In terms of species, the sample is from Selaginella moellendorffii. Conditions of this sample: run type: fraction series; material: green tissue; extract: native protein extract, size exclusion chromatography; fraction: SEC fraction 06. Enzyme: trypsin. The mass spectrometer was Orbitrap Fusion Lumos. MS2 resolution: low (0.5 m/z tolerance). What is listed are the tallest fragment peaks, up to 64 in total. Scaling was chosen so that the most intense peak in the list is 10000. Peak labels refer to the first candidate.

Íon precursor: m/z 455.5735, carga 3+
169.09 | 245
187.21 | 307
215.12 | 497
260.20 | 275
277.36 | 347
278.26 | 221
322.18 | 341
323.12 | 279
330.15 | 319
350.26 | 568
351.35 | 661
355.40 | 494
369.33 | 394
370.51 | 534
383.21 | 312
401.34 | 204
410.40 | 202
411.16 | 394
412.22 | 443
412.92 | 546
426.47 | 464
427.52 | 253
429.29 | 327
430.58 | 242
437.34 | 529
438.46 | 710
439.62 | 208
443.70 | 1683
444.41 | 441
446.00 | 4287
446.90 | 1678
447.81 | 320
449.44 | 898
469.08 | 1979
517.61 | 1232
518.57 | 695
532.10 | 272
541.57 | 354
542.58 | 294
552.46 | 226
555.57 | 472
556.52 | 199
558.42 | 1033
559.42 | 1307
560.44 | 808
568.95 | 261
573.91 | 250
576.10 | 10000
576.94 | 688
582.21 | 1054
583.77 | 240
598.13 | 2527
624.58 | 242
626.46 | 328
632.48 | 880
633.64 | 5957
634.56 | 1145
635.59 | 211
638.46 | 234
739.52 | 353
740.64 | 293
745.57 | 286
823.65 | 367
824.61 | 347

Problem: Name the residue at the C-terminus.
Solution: Lysine [K].

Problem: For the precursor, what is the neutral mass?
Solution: Neutral mass: 1363.699 Da; formula: (m/z − 1.00728) × 3.

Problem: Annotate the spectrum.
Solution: 260.20 y2, 469.08 y8++, 576.10 y10++, 633.64 y11++, 215.12 b2, 330.15 b3, 429.29 b4

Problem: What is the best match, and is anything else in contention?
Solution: VDDVLPAHEEIK (prob. 0.99)

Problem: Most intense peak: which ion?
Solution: The signal at m/z 576.10 is annotated y10++: the last 10 residues (DVLPAHEEIK), charge 2+.